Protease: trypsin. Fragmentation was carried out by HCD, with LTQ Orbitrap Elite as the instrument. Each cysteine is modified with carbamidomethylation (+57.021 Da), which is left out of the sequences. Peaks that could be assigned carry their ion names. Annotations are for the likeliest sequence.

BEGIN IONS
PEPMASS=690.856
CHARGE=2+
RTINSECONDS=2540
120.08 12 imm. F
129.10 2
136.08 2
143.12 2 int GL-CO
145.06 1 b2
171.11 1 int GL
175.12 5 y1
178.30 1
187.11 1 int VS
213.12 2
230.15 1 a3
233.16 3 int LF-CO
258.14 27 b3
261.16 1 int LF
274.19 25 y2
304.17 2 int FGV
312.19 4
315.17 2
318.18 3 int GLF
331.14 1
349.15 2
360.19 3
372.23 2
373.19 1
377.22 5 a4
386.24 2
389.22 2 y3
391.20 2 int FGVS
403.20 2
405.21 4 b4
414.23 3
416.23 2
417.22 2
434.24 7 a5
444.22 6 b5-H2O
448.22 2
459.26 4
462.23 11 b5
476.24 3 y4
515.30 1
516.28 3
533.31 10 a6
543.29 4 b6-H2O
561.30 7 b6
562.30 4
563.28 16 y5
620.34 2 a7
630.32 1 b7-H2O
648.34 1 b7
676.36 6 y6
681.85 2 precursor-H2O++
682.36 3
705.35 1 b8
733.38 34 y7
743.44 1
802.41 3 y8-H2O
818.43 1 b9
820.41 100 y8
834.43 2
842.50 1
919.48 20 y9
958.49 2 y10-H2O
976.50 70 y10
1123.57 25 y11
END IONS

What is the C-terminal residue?
Arginine, i.e. R.

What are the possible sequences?
SGLFGVSGISSDVR, probability 99%

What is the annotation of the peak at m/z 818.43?
Peak at m/z 818.43, assigned b9: the first 9 residues (SGLFGVSGI), charge 1+.

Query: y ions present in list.
y1, y2, y3, y4, y5, y6, y7, y8, y9, y10 and y11.